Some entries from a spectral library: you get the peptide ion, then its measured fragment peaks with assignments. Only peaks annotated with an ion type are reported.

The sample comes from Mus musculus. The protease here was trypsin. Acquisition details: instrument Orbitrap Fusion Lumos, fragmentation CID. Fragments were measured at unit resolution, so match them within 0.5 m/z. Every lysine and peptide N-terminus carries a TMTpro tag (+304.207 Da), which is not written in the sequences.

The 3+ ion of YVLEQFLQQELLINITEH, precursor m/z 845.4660
386.0|12 [y3] 499.1|5 [y4]
542.8|9 [b6++] 599.4|8 [b7++]
613.2|53 [y5] 614.2|18 [y5 isotope]
726.3|24 [y6] 792.1|69 [b10++]
809.4|4 [b4] 821.4|4 [y7-H2O]
848.8|12 [b11++] 905.3|100 [b12++]
937.3|10 [b5] 961.8|86 [b13++]
1075.4|65 [b15++] 1126.0|9 [b16++]
1197.5|10 [b7] 1198.7|7 [b7 isotope]
1325.6|9 [b8] 1326.5|8 [b8 isotope]
Assignment confidence: 99%

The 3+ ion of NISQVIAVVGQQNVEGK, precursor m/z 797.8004
423.7|8 [b5++] 451.1|21 [y1]
508.2|38 [y2] 515.7|44 [b7++]
553.6|6 [y7++] 556.3|9 [b8-H2O++]
565.3|45 [b8++] 582.4|12 [y8++]
614.8|44 [b9++] 619.2|9 [b3]
637.3|43 [y3] 716.9|9 [y11++]
736.4|18 [y4] 762.4|11 [b12-H2O++]
771.5|34 [b12++] 828.6|15 [b13++]
846.5|9 [b5] 850.4|30 [y5]
878.0|100 [b14++] 959.5|12 [b6]
978.5|10 [y6] 1106.6|7 [y7]
1129.6|24 [b8] 1163.4|22 [y8]
1228.6|24 [b9] 1262.6|6 [y9]
1285.5|6 [b10]
Assignment confidence: 99%